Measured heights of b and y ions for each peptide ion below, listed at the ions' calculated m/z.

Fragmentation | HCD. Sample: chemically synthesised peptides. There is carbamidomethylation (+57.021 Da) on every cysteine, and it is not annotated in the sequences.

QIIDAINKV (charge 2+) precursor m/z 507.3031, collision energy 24
```text
118.086  25% "y1"
242.150  31% "b2"
246.181  15% "y2"
360.224  50% "y3"
386.732  33% "y7^2+"
448.764  19% "b8^2+"
473.308  29% "y4"
541.298  4% "b5"
544.345  40% "y5"
659.372  100% "y6"
772.456  98% "y7"
885.540  4% "y8"
```

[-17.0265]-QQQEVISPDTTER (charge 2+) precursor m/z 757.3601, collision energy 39
```text
175.119  50% "y1"
240.098  69% "b2"
304.162  4% "y2"
359.672  3% "y6^2+"
368.156  100% "b3"
405.209  3% "y3"
497.199  71% "b4"
506.257  57% "y4"
596.267  4% "b5"
621.284  7% "y5"
718.337  50% "y6"
805.369  83% "y7"
918.453  75% "y8"
1017.521  20% "y9"
1146.564  9% "y10"
```

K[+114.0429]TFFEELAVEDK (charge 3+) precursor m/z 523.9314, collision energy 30
```text
147.113  13% "y1"
245.629  3% "y4^2+"
262.140  28% "y2"
281.148  2% "y5^2+"
337.690  7% "y6^2+"
344.193  6% "b2"
384.190  4% "b5^2+"
391.182  26% "y3"
448.711  3% "b6^2+"
490.251  51% "y4"
491.261  29% "b3"
561.288  100% "y5"
638.330  24% "b4"
674.372  35% "y6"
767.372  25% "b5"
803.415  19% "y7"
896.415  60% "b6"
932.457  5% "y8"
1009.499  4% "b7"
1080.536  3% "b8"
```

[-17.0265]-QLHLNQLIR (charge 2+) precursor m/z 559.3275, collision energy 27
```text
175.119  28% "y1"
288.203  13% "y2"
362.182  88% "b3"
401.287  13% "y3"
447.269  100% "y7^2+"
475.266  31% "b4"
503.811  2% "y8^2+"
529.346  18% "y4"
589.309  14% "b5"
643.389  77% "y5"
717.368  10% "b6"
756.473  47% "y6"
830.452  11% "b7"
893.532  2% "y7"
943.536  8% "b8"
```

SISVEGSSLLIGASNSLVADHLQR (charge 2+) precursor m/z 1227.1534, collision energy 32
```text
175.119  11% "y1"
201.123  11% "b2"
288.155  12% "b3"
303.178  10% "y2"
387.224  3% "b4"
416.262  9% "y3"
516.266  4% "b5"
553.320  68% "y4"
573.288  5% "b6"
660.320  5% "b7"
668.347  15% "y5"
684.355  2% "y13^2+"
739.385  29% "y6"
740.897  2% "y14^2+"
747.352  3% "b8"
838.453  15% "y7"
860.436  5% "b9"
897.497  2% "y17^2+"
951.537  6% "y8"
969.524  5% "y19^2+"
973.520  6% "b10"
1034.045  2% "y20^2+"
1038.569  9% "y9"
1083.579  2% "y21^2+"
1086.604  2% "b11"
1127.095  3% "y22^2+"
1143.626  1% "b12"
1152.612  10% "y10"
1239.644  26% "y11"
1310.681  17% "y12"
1367.703  100% "y13"
1480.787  41% "y14"
1593.871  26% "y15"
1706.955  7% "y16"
1793.987  6% "y17"
1881.019  3% "y18"
1938.040  5% "y19"
```

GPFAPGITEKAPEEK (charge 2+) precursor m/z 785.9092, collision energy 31
```text
147.113  7% "y1"
155.081  20% "b2"
276.155  6% "y2"
302.150  63% "b3"
373.187  37% "b4"
470.240  4% "b5"
502.251  22% "y4"
527.261  4% "b6"
551.293  6% "y10^2+"
573.288  12% "y5"
599.819  52% "y11^2+"
635.338  18% "y12^2+"
640.345  6% "b7"
701.383  7% "y6"
708.872  3% "y13^2+"
741.393  3% "b8"
757.398  4% "y14^2+"
830.425  4% "y7"
931.473  14% "y8"
1044.557  2% "y9"
1069.568  8% "b11"
1101.579  12% "y10"
1198.631  100% "y11"
1269.668  6% "y12"
1295.663  5% "b13"
1416.737  4% "y13"
```

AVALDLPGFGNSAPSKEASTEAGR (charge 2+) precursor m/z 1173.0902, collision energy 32
```text
171.113  19% "b2"
175.119  4% "y1"
232.140  5% "y2"
242.150  35% "b3"
303.178  13% "y3"
355.234  9% "b4"
432.220  4% "y4"
470.261  44% "b5"
533.268  6% "y5"
583.345  10% "b6"
620.300  9% "y6"
691.337  15% "y7"
702.839  1% "y14^2+"
731.350  4% "y15^2+"
804.884  4% "y16^2+"
820.380  12% "y8"
833.395  3% "y17^2+"
881.921  100% "y18^2+"
884.488  2% "b9"
938.463  30% "y19^2+"
948.474  5% "y9"
995.977  3% "y20^2+"
1035.506  3% "y10"
1052.519  4% "y21^2+"
1088.037  4% "y22^2+"
1132.559  51% "y11"
1203.596  10% "y12"
1213.621  2% "b13"
1290.628  10% "y13"
1404.671  5% "y14"
1461.693  18% "y15"
1608.761  4% "y16"
1665.783  7% "y17"
1762.835  44% "y18"
1875.920  2% "y19"
1990.947  2% "y20"
```

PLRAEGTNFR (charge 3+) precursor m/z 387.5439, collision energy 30
```text
175.119  8% "y1"
184.126  2% "b3^2+"
284.166  4% "b5^2+"
312.677  2% "b6^2+"
322.187  7% "y2"
367.245  2% "b3"
436.230  15% "y3"
475.744  18% "y8^2+"
532.286  100% "y9^2+"
537.278  5% "y4"
567.325  3% "b5"
594.299  10% "y5"
624.346  6% "b6"
723.342  2% "y6"
725.394  2% "b7"
794.379  5% "y7"
```

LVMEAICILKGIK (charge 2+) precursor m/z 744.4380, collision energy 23
```text
147.113  24% "y1"
213.160  30% "b2"
317.218  27% "y3"
344.200  4% "b3"
445.313  6% "y4"
473.243  7% "b4"
544.280  19% "b5"
558.397  3% "y5"
572.842  5% "y10^2+"
614.843  3% "b11^2+"
638.362  100% "y11^2+"
657.364  15% "b6"
687.896  13% "y12^2+"
817.395  4% "b7"
831.512  24% "y7"
944.596  23% "y8"
1043.563  6% "b9"
1144.676  23% "y10"
1228.679  5% "b11"
1275.716  26% "y11"
1341.763  19% "b12"
```

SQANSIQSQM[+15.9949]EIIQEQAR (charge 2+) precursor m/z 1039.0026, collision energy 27
```text
175.119  14% "y1"
216.098  19% "b2"
246.156  17% "y2"
287.135  13% "b3"
374.215  29% "y3"
401.178  18% "b4"
488.210  20% "b5"
503.257  41% "y4"
601.294  28% "b6"
631.316  95% "y5"
729.353  18% "b7"
738.859  3% "y12^2+"
744.400  79% "y6"
795.401  4% "y13^2+"
816.385  3% "b8"
838.917  3% "y14^2+"
857.484  22% "y7"
895.939  16% "y15^2+"
931.457  29% "y16^2+"
944.443  4% "b9"
986.527  28% "y8"
1091.479  4% "b10"
1133.562  34% "y9"
1220.521  9% "b11"
1261.620  28% "y10"
1333.605  21% "b12"
1348.653  100% "y11"
1446.689  18% "b13"
1476.711  85% "y12"
1574.748  4% "b14"
1589.795  16% "y13"
1676.827  11% "y14"
```

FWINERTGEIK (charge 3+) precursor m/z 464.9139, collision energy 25
```text
147.113  5% "y1"
260.197  12% "y2"
334.155  17% "b2"
473.751  13% "y8^2+"
530.293  100% "y9^2+"
623.333  36% "y10^2+"
946.495  1% "y8"
```

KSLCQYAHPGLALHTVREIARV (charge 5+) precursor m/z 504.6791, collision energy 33
```text
118.086  42% "y1"
216.134  5% "b2"
245.128  11% "b4^2+"
274.187  2% "y2"
329.218  5% "b3"
345.224  5% "y3"
360.881  38% "y9^3+"
372.230  5% "y6^2+"
398.575  4% "y10^3+"
421.764  13% "y7^2+"
458.309  22% "y4"
459.949  4% "y12^3+"
472.288  91% "y8^2+"
478.956  15% "y13^3+"
489.249  7% "b4"
494.737  11% "b8^2+"
511.307  100% "y14^3+"
540.817  67% "y9^2+"
556.993  15% "y15^3+"
571.774  11% "b10^2+"
580.672  5% "y16^3+"
587.351  5% "y5"
597.359  24% "y10^2+"
617.308  13% "b5"
628.316  16% "b11^2+"
632.878  31% "y11^2+"
635.027  16% "y17^3+"
663.835  24% "b12^2+"
677.713  5% "y18^3+"
689.420  13% "y12^2+"
717.931  55% "y13^2+"
720.377  9% "b13^2+"
725.721  11% "b19^3+"
731.057  36% "y19^3+"
766.457  93% "y14^2+"
780.371  5% "b6"
834.986  11% "y15^2+"
851.408  13% "b7"
870.505  7% "y16^2+"
952.037  5% "y17^2+"
988.467  5% "b8"
```

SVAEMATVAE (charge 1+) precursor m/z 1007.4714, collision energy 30
```text
187.108  30% "b2"
219.098  29% "y2"
258.145  53% "b3"
387.187  100% "b4"
518.228  58% "b5"
589.265  18% "b6"
690.313  24% "b7"
```